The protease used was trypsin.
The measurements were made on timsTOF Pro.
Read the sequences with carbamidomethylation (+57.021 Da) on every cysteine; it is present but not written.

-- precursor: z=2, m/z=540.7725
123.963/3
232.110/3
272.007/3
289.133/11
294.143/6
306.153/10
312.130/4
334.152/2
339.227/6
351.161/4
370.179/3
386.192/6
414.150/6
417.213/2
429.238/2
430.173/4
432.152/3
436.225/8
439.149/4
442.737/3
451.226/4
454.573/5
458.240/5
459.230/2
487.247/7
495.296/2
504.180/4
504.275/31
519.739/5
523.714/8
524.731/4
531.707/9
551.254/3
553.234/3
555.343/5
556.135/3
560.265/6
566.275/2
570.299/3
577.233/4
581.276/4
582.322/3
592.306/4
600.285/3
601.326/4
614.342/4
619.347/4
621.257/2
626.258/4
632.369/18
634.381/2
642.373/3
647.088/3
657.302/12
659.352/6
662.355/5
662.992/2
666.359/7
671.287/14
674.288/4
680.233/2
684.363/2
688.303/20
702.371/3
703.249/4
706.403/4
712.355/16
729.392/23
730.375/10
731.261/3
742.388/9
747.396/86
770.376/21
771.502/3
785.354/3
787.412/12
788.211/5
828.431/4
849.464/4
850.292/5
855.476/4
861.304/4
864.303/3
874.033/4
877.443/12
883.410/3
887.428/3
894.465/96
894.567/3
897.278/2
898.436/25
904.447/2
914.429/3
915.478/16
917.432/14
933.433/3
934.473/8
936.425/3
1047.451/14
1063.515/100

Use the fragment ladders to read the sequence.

Converting the precursor at m/z 540.7725 (2+) to neutral mass gives 1079.530 Da.

y fragments, read from the C-terminus, starting with one water and one proton (19.018):
y2 294.143: +275.125 = possibly F + Q, or K + M(+15.99) (order not shown)
y4 504.275: +210.132 = possibly L/I + P (order not shown)
y5 632.369: +128.094 = K
y6 747.396: +115.027 = D
y7 894.465: +147.069 = F
The whole peptide (MH+) lies 186.07 above the last y ion, matching W

The b ions, taken from the N-terminus, build up from a proton (1.007):
b2 334.152: +333.145 = possibly F + W (order not shown)
b ion 787.412: +453.260 = residues not identified by this step
b ion 915.478: +128.066 = Q
From the last b ion to the whole peptide (MH+ - H2O): 147.05 = F

These singly charged ions give only part of the sequence: WFDK[210.132 Da]QF.

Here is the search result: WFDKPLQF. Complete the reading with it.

210.132 = PL (calculated 210.137)
Total: 1079.544 Da calculated, 1079.530 Da from the precursor.

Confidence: 0.99
Peak assignments: 294.143 y2, 306.153 a2, 334.152 b2, 458.240 b7++, 487.247 y4-NH3, 504.275 y4, 632.369 y5, 657.302 b5-NH3, 729.392 y6-H2O, 730.375 y6-NH3, 747.396 y6, 770.376 b6-NH3, 787.412 b6, 877.443 y7-NH3, 894.465 y7, 898.436 b7-NH3, 915.478 b7